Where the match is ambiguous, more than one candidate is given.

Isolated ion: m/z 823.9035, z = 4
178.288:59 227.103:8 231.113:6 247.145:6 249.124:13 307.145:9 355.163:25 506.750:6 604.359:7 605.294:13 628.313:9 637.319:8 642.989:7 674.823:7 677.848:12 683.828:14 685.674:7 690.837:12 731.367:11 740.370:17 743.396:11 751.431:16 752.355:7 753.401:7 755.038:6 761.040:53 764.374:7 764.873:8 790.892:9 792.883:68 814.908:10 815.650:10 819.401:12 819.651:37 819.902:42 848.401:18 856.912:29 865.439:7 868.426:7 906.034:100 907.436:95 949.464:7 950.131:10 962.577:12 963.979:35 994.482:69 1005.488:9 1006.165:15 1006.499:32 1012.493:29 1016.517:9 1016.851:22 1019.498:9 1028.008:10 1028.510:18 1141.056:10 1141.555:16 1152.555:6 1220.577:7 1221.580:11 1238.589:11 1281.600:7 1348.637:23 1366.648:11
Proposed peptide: EFGLWHLEPEQITQGFVEFHDYLGLC(cam)K
Est. probability: 0.99
Not ruled out: none
PTMs: carbamidomethylation on C26 | Molecular formula: C154H218N36O43S | Calculated monoisotopic mass: 3291.5699 Da | Precursor mass error: +4.5 ppm | Explained intensity: 75% | Backbone bonds with an ion: 16 of 26 | Source protein: Small ribosomal subunit biogenesis GTPase RsgA (rsgA, Q8XDP1) | Protein positions: 272-298 | Protein's organism: Escherichia coli | Order not fixed by the main ion series: E1-F2, G3-L4, W5-E8, P9-E10, Y22-L25, C26-K27
What each peak is:
y2: 307.145
y6: 753.401
y7: 868.426
y8: 1005.488
y9: 1152.555
y10: 1281.600
y11++: 690.837
y12++: 764.374
y13++: 792.883
y14++: 856.912
y15++: 907.436
y15+++: 605.294
y16++: 963.979
y16+++: 642.989
y17++: 1028.008
y17+++: 685.674
y19++: 1141.056
y19+++: 761.040
y23+++: 949.464
y25+++: 1006.165
b8: 1012.493
b8++: 506.750
b10: 1238.589
b11: 1366.648
b11++: 683.828
b12++: 740.370
b13++: 790.892
b17++: 1006.499
y14-NH3++: 848.401
y17-NH3++: 1019.498
b6-H2O: 752.355
b7-H2O: 865.439
b8-H2O: 994.482
b10-H2O: 1220.577
b11-H2O: 1348.637
b11-H2O++: 674.823
b12-H2O++: 731.367
a2: 249.124
prec-H2O++++: 819.401
prec-NH3++++: 819.651
internal-EP: 227.103
internal-FV: 247.145
internal-PEQ: 355.163
y12++ isotope: 764.873
prec-NH3++++ isotope: 819.902
y17++ isotope: 1028.510
y19++ isotope: 1141.555
b10-H2O isotope: 1221.580

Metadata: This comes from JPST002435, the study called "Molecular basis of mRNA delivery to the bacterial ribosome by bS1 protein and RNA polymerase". The origin of the sample is Escherichia coli. Recorded for this sample: fraction: peptide SEC fraction 6. Protease: trypsin. Instrument used: Orbitrap Fusion Lumos. Fragmentation used: HCD.